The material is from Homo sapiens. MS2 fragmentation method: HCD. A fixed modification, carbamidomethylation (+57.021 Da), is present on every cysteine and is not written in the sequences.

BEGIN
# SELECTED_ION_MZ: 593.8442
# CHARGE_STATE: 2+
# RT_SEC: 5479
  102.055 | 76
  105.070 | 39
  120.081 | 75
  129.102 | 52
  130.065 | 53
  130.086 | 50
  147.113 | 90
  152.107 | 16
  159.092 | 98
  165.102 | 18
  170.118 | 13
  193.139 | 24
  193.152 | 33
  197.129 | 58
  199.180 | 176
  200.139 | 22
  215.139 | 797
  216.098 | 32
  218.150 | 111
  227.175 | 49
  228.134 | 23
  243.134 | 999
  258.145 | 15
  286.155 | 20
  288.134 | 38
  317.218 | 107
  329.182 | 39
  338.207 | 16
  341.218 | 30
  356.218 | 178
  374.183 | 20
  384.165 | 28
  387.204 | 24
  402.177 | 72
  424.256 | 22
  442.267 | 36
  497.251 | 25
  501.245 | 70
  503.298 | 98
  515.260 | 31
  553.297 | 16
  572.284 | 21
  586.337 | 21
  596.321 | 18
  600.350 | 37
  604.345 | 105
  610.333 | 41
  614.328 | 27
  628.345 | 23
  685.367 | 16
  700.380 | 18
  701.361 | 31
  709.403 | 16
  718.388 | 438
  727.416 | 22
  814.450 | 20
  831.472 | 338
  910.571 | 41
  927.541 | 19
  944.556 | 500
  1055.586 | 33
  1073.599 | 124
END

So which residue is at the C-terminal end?
K, that is, lysine.

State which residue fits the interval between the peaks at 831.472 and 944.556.
A gap of 113.084 fits leucine or isoleucine (L/I), residue mass 113.084.

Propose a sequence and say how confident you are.
1) LELINTWVAK (0.99)

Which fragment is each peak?
b2 (243.134), a2 (215.139), y8 (944.556), y6 (718.388), y7 (831.472), b3 (356.218), int LI-CO (199.180), y9 (1073.599), y2 (218.150), y3 (317.218), y5 (604.345), y4 (503.298), immonium W (159.092), y1 (147.113), immonium E (102.055), int NTW (402.177), int NTWV (501.245), y1-H2O (129.102), y1-NH3 (130.086), int LI (227.175), int INT (329.182), int TW (288.134), int LINT (442.267), y9-H2O (1055.586), int NT (216.098), int INTW (515.260), y6-NH3 (701.361), int LIN (341.218), int NTW-H2O (384.165), int TWV (387.204), int IN (228.134), y2-H2O (200.139), y5-H2O (586.337), int WV (286.155), y7-NH3 (814.450), y6-H2O (700.380), b3-H2O (338.207)

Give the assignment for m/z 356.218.
For m/z 356.218, the assignment is b3: the first 3 residues (LEL), charge 1+.

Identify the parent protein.
Plasma protease C1 inhibitor (SERPING1, P05155), residues 259 to 268.

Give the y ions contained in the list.
y1, y2, y3, y4, y5, y6, y7, y8 and y9.